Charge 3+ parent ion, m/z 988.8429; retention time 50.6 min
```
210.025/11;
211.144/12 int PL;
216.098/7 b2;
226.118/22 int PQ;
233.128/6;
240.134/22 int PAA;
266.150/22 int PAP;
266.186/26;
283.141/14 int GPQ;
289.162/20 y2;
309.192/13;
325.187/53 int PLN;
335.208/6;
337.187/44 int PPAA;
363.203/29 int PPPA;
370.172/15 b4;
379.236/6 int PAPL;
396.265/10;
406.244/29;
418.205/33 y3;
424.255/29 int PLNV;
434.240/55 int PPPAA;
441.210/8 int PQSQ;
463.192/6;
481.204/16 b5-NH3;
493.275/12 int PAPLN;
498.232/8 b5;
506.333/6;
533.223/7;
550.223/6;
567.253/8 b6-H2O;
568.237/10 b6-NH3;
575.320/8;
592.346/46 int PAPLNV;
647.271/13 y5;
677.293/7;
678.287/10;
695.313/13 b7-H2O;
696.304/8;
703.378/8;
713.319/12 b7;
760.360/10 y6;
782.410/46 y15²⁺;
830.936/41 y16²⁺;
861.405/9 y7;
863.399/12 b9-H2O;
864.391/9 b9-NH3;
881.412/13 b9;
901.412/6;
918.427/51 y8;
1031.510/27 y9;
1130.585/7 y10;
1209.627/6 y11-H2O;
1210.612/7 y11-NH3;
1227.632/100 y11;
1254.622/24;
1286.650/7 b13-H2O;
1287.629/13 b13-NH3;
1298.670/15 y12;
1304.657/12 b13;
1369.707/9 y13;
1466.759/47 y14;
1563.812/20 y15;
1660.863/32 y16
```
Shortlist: {"QSGPQSQPAPLNVPPPAAPVLGTINDENR": "firm"}
Molecular formula: C128H206N38O43
Precursor error: -1.1 ppm
Cleavages seen: 19 of 28
Measured neutral mass: 2963.507 Da
Order not fixed by the main ion series: Q1-S2, G3-P4, S6-Q7, P8-A9, P10-V13, N25-D26, N28-R29

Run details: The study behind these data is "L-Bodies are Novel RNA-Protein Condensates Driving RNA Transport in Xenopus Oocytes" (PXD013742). The material is from Xenopus laevis. The study isolates L-bodies, RNA-protein condensates involved in RNA localization in Xenopus oocytes, and characterizes their proteome. Cross-linked stage II oocyte lysate was separated by size-exclusion chromatography, and void-volume fraction pools were immunoprecipitated with antibodies against an hnRNP protein or Staufen, or with control IgG, for LC-MS/MS. Sample details: material: oocyte lysate, cross-linked, size-exclusion void-volume fractions; time: stage II oocyte. The proteins had been digested by trypsin. What were the spectra measured on? Q Exactive.